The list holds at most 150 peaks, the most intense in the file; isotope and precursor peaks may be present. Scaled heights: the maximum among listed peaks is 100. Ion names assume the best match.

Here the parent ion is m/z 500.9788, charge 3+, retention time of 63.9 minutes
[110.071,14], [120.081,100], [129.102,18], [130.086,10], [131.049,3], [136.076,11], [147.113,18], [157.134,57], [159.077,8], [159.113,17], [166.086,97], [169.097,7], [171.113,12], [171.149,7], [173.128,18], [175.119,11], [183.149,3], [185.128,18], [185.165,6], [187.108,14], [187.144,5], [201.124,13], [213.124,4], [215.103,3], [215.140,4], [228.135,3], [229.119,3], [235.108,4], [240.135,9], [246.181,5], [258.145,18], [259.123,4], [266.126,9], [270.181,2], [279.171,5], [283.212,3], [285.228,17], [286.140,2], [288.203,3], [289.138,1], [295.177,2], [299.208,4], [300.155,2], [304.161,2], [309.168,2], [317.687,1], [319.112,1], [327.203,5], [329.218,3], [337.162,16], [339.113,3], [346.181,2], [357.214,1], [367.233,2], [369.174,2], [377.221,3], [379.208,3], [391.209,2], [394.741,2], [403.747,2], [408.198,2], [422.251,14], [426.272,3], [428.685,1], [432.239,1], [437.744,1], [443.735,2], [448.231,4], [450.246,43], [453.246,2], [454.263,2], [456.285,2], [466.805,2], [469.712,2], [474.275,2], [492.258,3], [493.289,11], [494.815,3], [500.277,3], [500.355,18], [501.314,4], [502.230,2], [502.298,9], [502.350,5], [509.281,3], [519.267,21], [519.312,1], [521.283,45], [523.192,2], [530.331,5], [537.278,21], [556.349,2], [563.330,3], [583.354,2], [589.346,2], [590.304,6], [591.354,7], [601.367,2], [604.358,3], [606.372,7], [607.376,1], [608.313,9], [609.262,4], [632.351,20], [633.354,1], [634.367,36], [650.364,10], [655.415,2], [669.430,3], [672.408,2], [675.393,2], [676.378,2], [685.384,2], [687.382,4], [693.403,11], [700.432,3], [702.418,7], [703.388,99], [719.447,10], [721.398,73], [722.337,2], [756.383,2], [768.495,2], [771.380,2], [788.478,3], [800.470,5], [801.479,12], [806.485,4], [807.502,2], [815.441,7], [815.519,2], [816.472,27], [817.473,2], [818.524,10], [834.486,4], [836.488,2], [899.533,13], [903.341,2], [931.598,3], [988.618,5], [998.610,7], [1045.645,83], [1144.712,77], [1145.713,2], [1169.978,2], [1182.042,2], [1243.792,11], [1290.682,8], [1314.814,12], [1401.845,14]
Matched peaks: 147.11 is y1 +K | 246.18 is y2 +V | 377.22 is y3 +M | 591.35 is y5 +TI | 719.45 is y6 +K | 818.52 is y7 +V | 931.60 is y8 +L | 988.62 is y9 +G | 494.82 is y9(2+) | 1045.65 is y10 +G | 1144.71 is y11 +V | 1243.79 is y12 +V | 1314.81 is y13 +A | 1401.85 is y14 +S | 187.11 is b2 +VS | 258.15 is b3 +A | 357.21 is b4 +V | 456.29 is b5 +V | 129.10 is y1-H2O | 130.09 is y1-NH3 | 702.42 is y6-NH3 | 169.10 is b2-H2O | 240.14 is b3-H2O | 159.11 is a2 | 329.22 is a4 | 228.14 is int(GGL) | 270.18 is int(AVV) | 327.20 is int(AVVG) | 346.18 is int(TIM) | 474.28 is int(KTIM) | 1145.71 is y11 M+1
What it could be:
#1 VSAVVGGLVKTIMVK | 0.99
PTMs: none | Formula: C68H125N17O18S | Monoisotopic mass: 1499.9109 Da | Explained intensity: 25% | Bonds covered: 13 of 14 | Measured neutral mass: 1499.915 Da

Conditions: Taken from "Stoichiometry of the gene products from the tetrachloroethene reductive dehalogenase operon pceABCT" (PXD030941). Proteins were subjected to digestion with trypsin. The instrument used was Orbitrap Exploris 480.